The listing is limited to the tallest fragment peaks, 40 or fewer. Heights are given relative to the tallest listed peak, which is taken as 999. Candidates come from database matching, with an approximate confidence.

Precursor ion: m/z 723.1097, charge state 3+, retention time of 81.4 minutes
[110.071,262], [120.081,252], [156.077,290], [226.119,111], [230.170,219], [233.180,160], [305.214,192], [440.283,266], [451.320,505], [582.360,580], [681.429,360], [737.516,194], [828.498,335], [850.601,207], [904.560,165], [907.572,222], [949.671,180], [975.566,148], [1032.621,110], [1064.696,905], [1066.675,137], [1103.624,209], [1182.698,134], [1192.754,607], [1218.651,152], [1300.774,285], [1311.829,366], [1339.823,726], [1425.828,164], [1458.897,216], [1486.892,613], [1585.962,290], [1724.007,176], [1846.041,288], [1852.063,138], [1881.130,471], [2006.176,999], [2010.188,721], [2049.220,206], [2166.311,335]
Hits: {"[TMTpro]-K[TMTpro]LVDQFFVMK[TMTpro]": "confident, 99%"}
Modifications: a TMTpro tag on the N-terminus, a TMTpro tag on K1 and a TMTpro tag on K10; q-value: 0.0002; Protein's organism: Rattus norvegicus; Neutral mass: 2166.307 Da
Fragment matches:
451.32: y1+
582.36: y2+
681.43: y3+
828.50: y4+
975.57: y5+
1103.62: y6+
1218.65: y7+
737.52: b1+
850.60: b2+
949.67: b3+
1064.70: b4+
1192.75: b5+
1339.82: b6+
1486.89: b7+
1585.96: b8+
1311.83: a6+
1458.90: a7+
120.08: imm(F)
305.21: intact tag

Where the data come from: The material is from Rattus norvegicus. Experimental condition: material: hippocampus; time: aged (70 weeks old at start); tmt mix: ethanol gavage and water gavage rats; fraction: 24. Proteolysis was carried out with trypsin. These spectra were measured on Q Exactive HF.